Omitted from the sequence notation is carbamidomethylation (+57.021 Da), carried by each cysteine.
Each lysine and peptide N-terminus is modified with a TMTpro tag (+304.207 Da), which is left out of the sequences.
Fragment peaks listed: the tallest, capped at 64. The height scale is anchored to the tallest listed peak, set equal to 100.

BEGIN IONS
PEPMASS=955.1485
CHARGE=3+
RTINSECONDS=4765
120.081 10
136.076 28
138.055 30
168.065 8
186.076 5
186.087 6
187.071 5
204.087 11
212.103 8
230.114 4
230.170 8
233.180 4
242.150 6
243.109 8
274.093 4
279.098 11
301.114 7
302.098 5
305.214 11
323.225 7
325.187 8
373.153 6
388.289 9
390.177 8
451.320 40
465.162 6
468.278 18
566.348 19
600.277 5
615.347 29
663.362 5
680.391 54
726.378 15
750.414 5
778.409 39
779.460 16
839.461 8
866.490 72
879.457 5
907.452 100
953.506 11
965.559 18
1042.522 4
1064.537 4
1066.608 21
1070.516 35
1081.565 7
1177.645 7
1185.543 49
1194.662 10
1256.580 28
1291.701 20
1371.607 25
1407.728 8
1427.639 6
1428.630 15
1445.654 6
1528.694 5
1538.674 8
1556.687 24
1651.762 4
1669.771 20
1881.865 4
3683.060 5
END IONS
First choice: YFYEYDADGQLQTVSVNDK 99%
Mods: only the fixed ones | Calculated monoisotopic mass: 2862.4209 Da | Precursor mass error: +1.0 ppm | Explained intensity: 79% | Backbone bonds with an ion: 18 of 18 | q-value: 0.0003 | Species: Rattus norvegicus | Residues the ladder does not order: none
Interpreted peaks:
907.45 → b(4)
866.49 → y(5)
680.39 → y(3)
1185.54 → b(6)
451.32 → y(1)
778.41 → b(3)
1070.52 → b(5)
615.35 → b(2)
136.08 → imm Y
1256.58 → b(7)
1371.61 → b(8)
1556.69 → b(10)
1066.61 → y(7)
1669.77 → b(11)
566.35 → y(2)
468.28 → b(1)
965.56 → y(6)
779.46 → y(4)
1428.63 → b(9)
305.21 → intact tag
279.10 → int. YD
120.08 → imm F
1194.66 → y(8)
1538.67 → b(10)-H2O
212.10 → int. QT-H2O
301.11 → int. DGQ
1177.65 → y(8)-NH3
465.16 → int. YDAD
242.15 → int. QL
186.09 → int. GQ
187.07 → int. DA
1528.69 → a(10)
750.41 → a(3)
879.46 → a(4)
302.10 → int. DAD
663.36 → y(3)-NH3
1881.87 → b(13)-NH3
1651.76 → b(11)-H2O
1042.52 → a(5)
230.11 → int. QT

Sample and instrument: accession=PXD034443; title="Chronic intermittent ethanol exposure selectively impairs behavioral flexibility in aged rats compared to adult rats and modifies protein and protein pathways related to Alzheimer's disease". Source organism: Rattus norvegicus. The sample: material: hippocampus; time: young adult (8 weeks old at start); tmt mix: ethanol gavage and water gavage rats; fraction: 21. The digestion used trypsin. Mass spectrometer: Q Exactive HF.